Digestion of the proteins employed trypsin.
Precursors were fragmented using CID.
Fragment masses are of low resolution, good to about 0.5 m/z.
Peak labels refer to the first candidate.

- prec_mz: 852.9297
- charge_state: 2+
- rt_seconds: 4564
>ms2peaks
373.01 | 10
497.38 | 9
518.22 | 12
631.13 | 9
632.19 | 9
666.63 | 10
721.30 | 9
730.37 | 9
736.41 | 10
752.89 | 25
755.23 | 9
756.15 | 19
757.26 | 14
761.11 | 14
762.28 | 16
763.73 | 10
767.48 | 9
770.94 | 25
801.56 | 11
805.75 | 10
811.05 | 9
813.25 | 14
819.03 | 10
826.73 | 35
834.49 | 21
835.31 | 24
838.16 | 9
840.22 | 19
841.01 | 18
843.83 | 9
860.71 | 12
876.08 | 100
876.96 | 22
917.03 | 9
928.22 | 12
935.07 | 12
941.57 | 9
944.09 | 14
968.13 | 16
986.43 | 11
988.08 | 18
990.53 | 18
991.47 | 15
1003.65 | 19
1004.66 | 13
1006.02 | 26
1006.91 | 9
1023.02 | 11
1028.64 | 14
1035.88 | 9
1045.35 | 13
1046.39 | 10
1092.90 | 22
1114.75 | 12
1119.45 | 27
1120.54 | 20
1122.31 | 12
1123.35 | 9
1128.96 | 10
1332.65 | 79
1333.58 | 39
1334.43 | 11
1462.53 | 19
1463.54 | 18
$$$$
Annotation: 761.11 is y7 | 1122.31 is y10 +FDV | 1332.65 is y12 +PL | 373.01 is b4 | 730.37 is b7 +PLF | 843.83 is precursor-H2O^2 | 1123.35 is y10 M+1 | 1333.58 is y12 M+1
Candidate sequences:
  SPGMPLFDVEEGVLSK, 90%
Formula: C76H121N17O25S; Calculated monoisotopic mass: 1703.8440 Da; Precursor mass error: +0.5 ppm; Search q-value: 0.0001; Precursor neutral mass: 1703.845 Da